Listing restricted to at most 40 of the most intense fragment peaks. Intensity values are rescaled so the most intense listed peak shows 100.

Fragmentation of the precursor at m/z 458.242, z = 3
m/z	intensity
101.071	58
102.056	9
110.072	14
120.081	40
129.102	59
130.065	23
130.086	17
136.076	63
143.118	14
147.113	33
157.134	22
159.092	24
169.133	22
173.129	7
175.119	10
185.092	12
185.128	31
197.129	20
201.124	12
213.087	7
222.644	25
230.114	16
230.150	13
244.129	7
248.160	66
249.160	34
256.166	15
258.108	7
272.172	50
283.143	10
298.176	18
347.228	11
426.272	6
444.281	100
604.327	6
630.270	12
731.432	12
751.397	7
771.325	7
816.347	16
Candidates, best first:
1. [Carbamidomethyl]-AEDKEWIPVTK (55%)
2. AE[Carbamidomethyl]DKEWIPVTK (15%)
These differ only in where the modification sits.
Precursor neutral mass: 1371.704 Da
Assignments, assuming the first:
444.281  y4
248.160  y2
129.102  y1-H2O
101.071  a1
147.113  y1
222.644  y4^2
159.092  imm W
169.133  int(PV-CO)
197.129  int(PV)
298.176  int(PVT)
130.086  y1-NH3
230.114  a2
816.347  b6
230.150  y2-H2O
201.124  int(VT)
630.270  b5
347.228  y3
102.056  imm E
173.129  int(VT-CO)
258.108  b2
244.129  int(DK)
426.272  y4-H2O

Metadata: The sample is from Mus musculus. Recorded for this sample: strain: NOD; material: pancreatic islets. Digestion was done with trypsin. Data acquired on timsTOF. Fragments with a clear isotope pattern were recalculated as singly charged ions.